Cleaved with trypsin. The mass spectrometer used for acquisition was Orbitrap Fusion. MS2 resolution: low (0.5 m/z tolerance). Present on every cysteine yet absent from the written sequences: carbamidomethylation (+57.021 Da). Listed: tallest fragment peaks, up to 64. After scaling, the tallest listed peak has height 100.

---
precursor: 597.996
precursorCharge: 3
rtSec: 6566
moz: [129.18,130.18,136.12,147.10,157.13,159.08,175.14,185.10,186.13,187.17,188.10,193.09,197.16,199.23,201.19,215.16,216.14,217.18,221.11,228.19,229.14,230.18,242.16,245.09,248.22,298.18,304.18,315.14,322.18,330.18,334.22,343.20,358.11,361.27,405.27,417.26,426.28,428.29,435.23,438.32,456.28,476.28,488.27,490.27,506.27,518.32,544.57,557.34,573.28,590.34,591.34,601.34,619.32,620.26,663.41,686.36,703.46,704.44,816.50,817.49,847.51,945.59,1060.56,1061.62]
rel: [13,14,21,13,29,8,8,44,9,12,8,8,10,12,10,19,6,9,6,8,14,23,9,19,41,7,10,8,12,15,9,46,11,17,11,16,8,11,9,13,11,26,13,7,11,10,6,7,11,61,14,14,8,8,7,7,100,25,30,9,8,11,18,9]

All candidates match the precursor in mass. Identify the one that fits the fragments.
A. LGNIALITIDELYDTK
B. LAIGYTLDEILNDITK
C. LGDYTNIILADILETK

B
The number of matched b and y ions is 2 for A, 14 for B and 3 for C.

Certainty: 99%
What each peak is: 136.12 = immonium Y, 147.10 = y1, 157.13 = a2, 185.10 = b2, 230.18 = y2-H2O, 248.22 = y2, 298.18 = b3, 361.27 = y3, 476.28 = y4, 490.27 = a5, 518.32 = b5, 573.28 = y5-NH3, 590.34 = y5, 591.34 = y5 iso1, 601.34 = b6-H2O, 619.32 = b6, 686.36 = y6-NH3, 703.46 = y6, 704.44 = y6 iso1, 816.50 = y7, 817.49 = y7 iso1, 847.51 = b8, 945.59 = y8, 1060.56 = y9, 1061.62 = y9 iso1